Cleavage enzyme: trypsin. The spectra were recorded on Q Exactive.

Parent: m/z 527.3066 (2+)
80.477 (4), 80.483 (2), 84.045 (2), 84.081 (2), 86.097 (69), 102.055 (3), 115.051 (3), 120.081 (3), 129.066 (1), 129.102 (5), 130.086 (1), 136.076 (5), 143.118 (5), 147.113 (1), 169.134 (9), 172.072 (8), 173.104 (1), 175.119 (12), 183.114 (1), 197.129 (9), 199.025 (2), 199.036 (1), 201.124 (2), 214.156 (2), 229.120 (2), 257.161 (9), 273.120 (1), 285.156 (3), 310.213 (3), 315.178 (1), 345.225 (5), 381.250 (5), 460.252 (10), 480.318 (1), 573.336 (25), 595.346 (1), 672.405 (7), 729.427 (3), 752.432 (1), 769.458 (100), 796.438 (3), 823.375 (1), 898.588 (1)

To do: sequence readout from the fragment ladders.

The precursor ion at m/z 527.3066 carries charge 2+, so its neutral mass is 1052.599 Da.

y-ion ladder, read starting at the C-terminus, from H2O plus a proton (19.018):
y1 175.119: +156.101 = R
y? 460.252: +285.133 = a mass that would fit E + R, or V + W
y? 573.336: +113.084 = L/I
y? 672.405: +99.069 = V
y? 769.458: +97.053 = P
Going from the last y ion to the whole peptide (MH+): 284.15 = a mass that would fit Q + R

From a start of one proton (1.007), the b ions read from the N-terminal end:
b? 115.051: +114.044 = a gap consistent with N, or G + G
b? 172.072: +57.021 = G
b? 285.156: +113.084 = L/I

Partial sequence: <gap 114.044>GLPVL<gap 285.133>R. Mass does not tell L from I, so L stands for either.

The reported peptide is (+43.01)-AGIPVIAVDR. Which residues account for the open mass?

The gap of 114.044 is (+43.01)-A, calculated 114.043.
The gap of 285.133 is AVD, calculated 285.132.
Its calculated mass is 1052.598 Da, and the precursor gives 1052.599.

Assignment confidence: good, 85%
Peak labels: 175.119 (y_1), 460.252 (y_4), 573.336 (y_5), 672.405 (y_6), 769.458 (y_7), 115.051 (b_1), 172.072 (b_2), 285.156 (b_3), 273.120 (y_2-NH3), 752.432 (y_7-NH3), 257.161 (a_3), 169.134 (int. PV-CO), 197.129 (int. PV), 310.213 (int. IPV), 381.250 (int. PVIA), 480.318 (int. PVIAV), 595.346 (int. PVIAVD), 86.097 (immonium L/I)